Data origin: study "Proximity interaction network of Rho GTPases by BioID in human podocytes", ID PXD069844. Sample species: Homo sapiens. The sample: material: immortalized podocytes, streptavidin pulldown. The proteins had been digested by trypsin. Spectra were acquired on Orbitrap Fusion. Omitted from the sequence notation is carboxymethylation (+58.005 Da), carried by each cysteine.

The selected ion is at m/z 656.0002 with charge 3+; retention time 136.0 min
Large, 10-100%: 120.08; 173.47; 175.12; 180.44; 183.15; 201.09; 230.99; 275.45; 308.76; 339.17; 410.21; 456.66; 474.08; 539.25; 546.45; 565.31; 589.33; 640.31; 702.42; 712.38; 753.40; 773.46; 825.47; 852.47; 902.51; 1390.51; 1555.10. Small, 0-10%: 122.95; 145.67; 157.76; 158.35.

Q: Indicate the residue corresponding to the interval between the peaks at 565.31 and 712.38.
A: Difference 147.07, in line with phenylalanine (F) (residue mass 147.07).

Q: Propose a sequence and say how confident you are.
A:
1) HTQATTLVCQIFGGYLR (very strong, 99%)

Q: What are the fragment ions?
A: 120.08 imm(F); 175.12 y(1); 539.25 b(5); 565.31 y(5); 640.31 b(6); 712.38 y(6); 753.40 b(7); 825.47 y(7); 852.47 b(8)

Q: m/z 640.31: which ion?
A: That's b(6) at m/z 640.31, in other words the first 6 residues (HTQATT), charge 1+.